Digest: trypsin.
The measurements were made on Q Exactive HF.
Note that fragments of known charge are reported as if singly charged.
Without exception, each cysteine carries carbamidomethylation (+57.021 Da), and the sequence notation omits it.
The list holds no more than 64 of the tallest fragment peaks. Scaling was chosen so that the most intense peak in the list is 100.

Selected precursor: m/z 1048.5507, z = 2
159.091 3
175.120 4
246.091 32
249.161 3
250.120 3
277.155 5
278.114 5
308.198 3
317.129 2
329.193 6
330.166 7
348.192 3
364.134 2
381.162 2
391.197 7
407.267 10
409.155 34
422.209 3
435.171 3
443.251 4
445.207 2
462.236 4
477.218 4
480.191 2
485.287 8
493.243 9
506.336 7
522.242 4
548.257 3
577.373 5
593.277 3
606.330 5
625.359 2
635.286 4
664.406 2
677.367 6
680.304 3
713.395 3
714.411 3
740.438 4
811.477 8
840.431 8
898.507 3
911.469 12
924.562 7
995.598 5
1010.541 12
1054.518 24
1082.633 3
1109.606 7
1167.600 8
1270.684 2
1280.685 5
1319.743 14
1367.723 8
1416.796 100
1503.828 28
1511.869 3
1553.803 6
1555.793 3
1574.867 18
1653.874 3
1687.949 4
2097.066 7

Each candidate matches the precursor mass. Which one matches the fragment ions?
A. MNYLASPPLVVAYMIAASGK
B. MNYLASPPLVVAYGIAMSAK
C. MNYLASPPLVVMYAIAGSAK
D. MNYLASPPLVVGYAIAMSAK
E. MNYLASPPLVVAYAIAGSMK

Option: E; peptide: MNYLASPPLVVAYAIAGSMK. Ion types: b and y; matched: 15 for A, 15 for B, 13 for C, 13 for D and 18 for E.

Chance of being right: 99%
Ions assigned:
| m/z | ion |
|---|---|
| 1416.796 | y14 |
| 409.155 | b3 |
| 246.091 | b2 |
| 1503.828 | y15 |
| 1574.867 | y16 |
| 1319.743 | y13 |
| 911.469 | y9 |
| 1010.541 | y10 |
| 407.267 | internal PPLV |
| 493.243 | y5 |
| 840.431 | y8 |
| 506.336 | internal PPLVV |
| 391.197 | internal NYL |
| 1109.606 | y11 |
| 677.367 | y7 |
| 277.155 | internal YL |
| 278.114 | internal NY |
| 577.373 | internal PPLVVA |
| 606.330 | y6 |
| 462.236 | internal NYLA |
| 1687.949 | y17 |
| 522.242 | b4 |
| 308.198 | internal PPL |
| 250.120 | internal NY-CO |
| 422.209 | y4 |
| 249.161 | internal YL-CO |
| 593.277 | b5 |
| 348.192 | internal YLA |
| 680.304 | b6 |
| 381.162 | a3 |